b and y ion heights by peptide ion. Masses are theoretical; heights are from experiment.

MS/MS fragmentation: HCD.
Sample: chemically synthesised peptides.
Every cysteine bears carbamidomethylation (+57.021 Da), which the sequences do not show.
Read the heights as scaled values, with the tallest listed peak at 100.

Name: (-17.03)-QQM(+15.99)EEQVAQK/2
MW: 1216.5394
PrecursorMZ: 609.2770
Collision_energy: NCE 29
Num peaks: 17
147.113 42 y1
240.098 36 b2
275.171 30 y2
346.208 100 y3
387.133 85 b3
445.277 43 y4
489.732 36 y8(2+)
516.176 38 b4
553.761 2 y9(2+)
573.336 43 y5
645.218 39 b5
702.378 53 y6
773.277 14 b6
831.421 59 y7
872.345 24 b7
943.383 2 b8
978.456 12 y8

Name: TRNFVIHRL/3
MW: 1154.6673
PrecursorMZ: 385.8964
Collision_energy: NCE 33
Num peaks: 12
213.135 11 y3(2+)
258.156 9 b2
260.137 1 b4(2+)
269.677 3 y4(2+)
288.203 11 y2
372.199 57 b3
425.262 100 y3
519.267 79 b4
538.346 76 y4
618.336 22 b5
637.414 7 y5
731.420 2 b6

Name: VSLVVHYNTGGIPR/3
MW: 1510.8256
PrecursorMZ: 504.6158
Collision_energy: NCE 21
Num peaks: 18
187.108 25 b2
272.172 3 y2
300.192 4 b3
300.677 1 y6(2+)
399.260 3 b4
442.277 4 y4
456.751 2 b8(2+)
499.299 10 y5
507.274 3 b9(2+)
507.759 11 y9(2+)
557.294 25 y10(2+)
600.346 3 y6
606.828 36 y11(2+)
663.370 100 y12(2+)
706.886 88 y13(2+)
714.389 2 y7
877.453 2 y8
1014.512 1 y9

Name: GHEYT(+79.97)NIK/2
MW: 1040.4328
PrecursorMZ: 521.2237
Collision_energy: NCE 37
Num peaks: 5
147.113 61 y1
195.088 100 b2
260.197 9 y2
324.130 32 b3
374.240 7 y3

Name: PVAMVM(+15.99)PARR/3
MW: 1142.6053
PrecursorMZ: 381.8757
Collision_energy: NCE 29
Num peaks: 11
175.119 57 y1
197.128 32 b2
250.159 18 y4(2+)
268.166 11 b3
323.676 7 y5(2+)
373.211 7 y6(2+)
399.206 7 b4
438.731 18 y7(2+)
474.249 100 y8(2+)
499.310 36 y4
523.784 61 y9(2+)

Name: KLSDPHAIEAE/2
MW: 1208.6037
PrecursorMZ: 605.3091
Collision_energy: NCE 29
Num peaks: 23
148.060 34 y1
219.098 35 y2
242.186 10 b2
329.218 3 b3
339.682 24 b6(2+)
348.140 14 y3
375.201 60 b7(2+)
431.743 30 b8(2+)
444.245 90 b4
461.224 7 y4
496.264 100 b9(2+)
531.783 71 b10(2+)
541.298 2 b5
669.320 5 y6
678.357 19 b6
749.394 33 b7
766.373 74 y7
862.478 38 b8
881.400 3 y8
968.432 21 y9
991.521 18 b9
1062.558 8 b10
1081.516 14 y10